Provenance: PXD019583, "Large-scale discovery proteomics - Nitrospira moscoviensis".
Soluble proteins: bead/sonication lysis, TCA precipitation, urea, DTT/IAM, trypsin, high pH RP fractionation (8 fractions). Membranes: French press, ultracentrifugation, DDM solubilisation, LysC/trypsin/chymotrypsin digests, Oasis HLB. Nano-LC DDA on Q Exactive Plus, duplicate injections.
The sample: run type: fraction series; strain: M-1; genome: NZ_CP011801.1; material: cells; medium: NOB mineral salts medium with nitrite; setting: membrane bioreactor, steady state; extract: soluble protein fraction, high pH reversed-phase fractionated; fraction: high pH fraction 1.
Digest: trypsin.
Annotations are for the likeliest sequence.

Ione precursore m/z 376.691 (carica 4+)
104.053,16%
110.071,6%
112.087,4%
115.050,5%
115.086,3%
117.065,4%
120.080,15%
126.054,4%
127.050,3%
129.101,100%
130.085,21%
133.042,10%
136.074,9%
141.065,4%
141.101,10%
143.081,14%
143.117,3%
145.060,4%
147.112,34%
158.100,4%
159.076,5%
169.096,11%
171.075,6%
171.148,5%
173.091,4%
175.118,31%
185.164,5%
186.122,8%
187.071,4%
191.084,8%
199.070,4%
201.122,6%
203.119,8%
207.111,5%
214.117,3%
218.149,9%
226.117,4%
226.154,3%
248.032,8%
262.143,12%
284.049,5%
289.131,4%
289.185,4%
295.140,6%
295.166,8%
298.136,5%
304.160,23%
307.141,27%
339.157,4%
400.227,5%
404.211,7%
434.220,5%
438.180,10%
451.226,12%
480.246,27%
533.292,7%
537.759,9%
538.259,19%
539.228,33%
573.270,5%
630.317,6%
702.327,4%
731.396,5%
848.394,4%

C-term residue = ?
K (lysine).

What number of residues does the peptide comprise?
The peptide has 15 residues.

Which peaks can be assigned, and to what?
147.112 -> y1 +K, 218.149 -> y2 +A, 289.185 -> y3 +A, 404.211 -> y4 +D, 295.166 -> y6^2 +GK, 573.270 -> y12^2, 129.101 -> y1-H2O, 130.085 -> y1-NH3, 201.122 -> y2-NH3, 203.119 -> a2, 104.053 -> Imm-M

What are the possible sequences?
MVKPAESGDGKDAAK - 99%

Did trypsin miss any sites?
Total missed: 1 (after K11).

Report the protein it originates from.
ATP-dependent Clp protease proteolytic subunit (clpP, A0A0K2G6Z7), residues 195 to 209.

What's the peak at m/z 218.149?
The peak at m/z 218.149 is the ion y2, which here means the last 2 residues (AK), charge 1+.